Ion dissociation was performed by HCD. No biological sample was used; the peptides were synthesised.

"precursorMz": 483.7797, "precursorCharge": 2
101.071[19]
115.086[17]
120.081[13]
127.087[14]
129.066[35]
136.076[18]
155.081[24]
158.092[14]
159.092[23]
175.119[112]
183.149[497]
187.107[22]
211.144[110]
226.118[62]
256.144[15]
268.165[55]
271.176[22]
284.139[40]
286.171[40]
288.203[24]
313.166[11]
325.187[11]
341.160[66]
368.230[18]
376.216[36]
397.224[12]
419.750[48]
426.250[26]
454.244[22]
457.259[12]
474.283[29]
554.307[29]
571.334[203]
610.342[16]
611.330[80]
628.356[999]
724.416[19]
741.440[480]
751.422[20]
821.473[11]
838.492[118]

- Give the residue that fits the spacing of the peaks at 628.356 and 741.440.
  It works out to 113.084, which fits leucine or isoleucine (L/I) (residue mass 113.084).

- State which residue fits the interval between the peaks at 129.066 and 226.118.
  The peaks are 97.052 apart, matching proline (P) with residue mass 97.053.

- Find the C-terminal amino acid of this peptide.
  Arginine (R)

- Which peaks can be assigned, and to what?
  175.12 → y1 +R
288.20 → y2 +L
474.28 → y3 +W
571.33 → y4 +P
286.17 → y4++
628.36 → y5 +G
741.44 → y6 +L
838.49 → y7 +P
419.75 → y7++
129.07 → b2 +GA
226.12 → b3 +P
158.09 → y1-NH3
271.18 → y2-NH3
457.26 → y3-NH3
554.31 → y4-NH3
611.33 → y5-NH3
724.42 → y6-NH3
821.47 → y7-NH3
101.07 → a2
127.09 → int. GP-CO
155.08 → int. GP
183.15 → int. PL-CO
211.14 → int. PL
256.14 → int. PW-CO
268.17 → int. PLG
284.14 → int. PW
341.16 → int. GPW
397.22 → int. PWL
454.24 → int. LGPW
159.09 → W immonium

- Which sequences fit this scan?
  GAPLGPWLR (prob. 99%)

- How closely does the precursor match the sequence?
  Computed m/z 483.7796, giving +0.2 ppm error.

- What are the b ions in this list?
  b2 and b3.

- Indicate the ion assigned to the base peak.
  Peak m/z 628.356 -> y5: the last 5 residues (GPWLR), charge 1+.

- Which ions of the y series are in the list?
  y1, y2, y3, y4, y5, y6 and y7.